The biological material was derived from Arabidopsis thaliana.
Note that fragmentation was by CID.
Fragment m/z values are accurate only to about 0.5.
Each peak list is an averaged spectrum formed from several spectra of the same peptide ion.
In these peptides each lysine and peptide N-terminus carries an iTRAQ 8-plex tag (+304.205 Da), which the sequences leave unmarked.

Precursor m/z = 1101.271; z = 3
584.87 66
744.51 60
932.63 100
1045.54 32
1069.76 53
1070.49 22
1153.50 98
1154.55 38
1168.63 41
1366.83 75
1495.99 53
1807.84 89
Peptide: VGLVAPIDVVVQPGNTGLDPSQTSFFQVL [uncertain]
Ions assigned:
y(10) 1153.50
y(17) 1807.84
b(5) 744.51
b(8) 1069.76
b(9) 1168.63
b(9)++ 584.87
b(11) 1366.83
b(16)++ 932.63
y(10) isotope 1154.55